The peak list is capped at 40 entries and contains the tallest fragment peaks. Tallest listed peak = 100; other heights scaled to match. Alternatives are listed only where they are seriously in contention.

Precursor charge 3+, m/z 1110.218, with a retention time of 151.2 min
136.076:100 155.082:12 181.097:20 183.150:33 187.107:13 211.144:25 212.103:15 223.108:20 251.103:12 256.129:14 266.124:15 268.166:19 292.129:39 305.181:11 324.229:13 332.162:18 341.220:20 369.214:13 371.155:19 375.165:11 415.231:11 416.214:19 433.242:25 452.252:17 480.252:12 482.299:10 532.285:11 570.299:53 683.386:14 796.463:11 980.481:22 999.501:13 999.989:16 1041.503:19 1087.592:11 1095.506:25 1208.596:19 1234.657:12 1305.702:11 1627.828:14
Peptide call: VSYQTGPIIWGEPGTN(+0.98)GQHAFYQLIHQGTK, 90%
Calculated mass: 3327.6313 Da
Explained intensity: 72%
From protein: Glucose-6-phosphate isomerase (pgi, B4EYR8)
Location: 368-397
Protein's organism: Proteus mirabilis
Observed mass: 3327.632 Da
Residues whose order the peaks leave open: V1-S2, Y3-E12, P13-N16, G17-H19, Y22-Q23, G28-K30
Fragment assignments:
imm(Y): 136.076
y5: 570.299
int. YQ: 292.129
int. PI-CO: 183.150
y4: 433.242
int. PI: 211.144
int. SY-CO: 223.108
int. PGTN(+0.98): 371.155
y4-NH3: 416.214
int. GPI: 268.166
b3-H2O: 332.162
int. QH: 266.124
y14: 1627.828
y6: 683.386
int. TGP: 256.129
int. PII: 324.229
y18++: 999.501
int. TGPI: 369.214
b2: 187.107
y10: 1234.657
int. SY: 251.103
int. GP: 155.082
y7: 796.463
y11: 1305.702
y9: 1087.592
y3: 305.181
y4-H2O: 415.231

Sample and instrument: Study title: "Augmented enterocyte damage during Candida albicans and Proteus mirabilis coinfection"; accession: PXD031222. The study's record names Candida albicans and Proteus mirabilis HI4320. Sample details: strain: HI4320; medium: KBM cell culture medium; treatment: none (unconditioned medium); time: 5 h. Proteins were proteolysed with trypsin. Recorded on Q Exactive HF.